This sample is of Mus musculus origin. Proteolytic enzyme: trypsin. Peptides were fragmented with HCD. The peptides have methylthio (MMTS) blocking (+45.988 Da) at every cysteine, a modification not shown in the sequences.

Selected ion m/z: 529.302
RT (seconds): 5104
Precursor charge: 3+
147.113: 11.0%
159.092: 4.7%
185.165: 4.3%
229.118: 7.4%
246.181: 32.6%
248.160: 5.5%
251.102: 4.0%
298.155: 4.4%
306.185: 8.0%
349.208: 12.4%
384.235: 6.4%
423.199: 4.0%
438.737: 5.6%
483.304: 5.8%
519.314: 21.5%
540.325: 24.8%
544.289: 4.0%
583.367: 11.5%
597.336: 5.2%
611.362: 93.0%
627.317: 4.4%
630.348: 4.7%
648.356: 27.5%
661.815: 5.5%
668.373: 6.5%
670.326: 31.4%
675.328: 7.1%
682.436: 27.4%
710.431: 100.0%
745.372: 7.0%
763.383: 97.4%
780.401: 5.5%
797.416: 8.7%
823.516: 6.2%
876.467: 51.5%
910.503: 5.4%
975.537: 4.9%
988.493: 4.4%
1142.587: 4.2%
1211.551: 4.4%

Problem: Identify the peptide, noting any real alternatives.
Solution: RQVVGAVIDEGLTTK
Confidence: almost certain, 99%

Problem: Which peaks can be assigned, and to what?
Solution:
147.113,y1
248.160,y2
349.208,y3
519.314,y5
648.356,y6
763.383,y7
876.467,y8
438.737,y8²⁺
975.537,y9
384.235,b3
483.304,b4
540.325,b5
611.362,b6
306.185,b6²⁺
710.431,b7
823.516,b8
630.348,y6-H2O
745.372,y7-H2O
583.367,a6
682.436,a7
229.118,internal ID
Probable second peptide in the scan: KWQTMIEAHVDVK (3+, m/z 528.95): y2 246.181, b4 544.289, y5 597.336, y6 668.373, b5 675.328, y7 797.416, y8 910.503, b8 988.493, y10 1142.587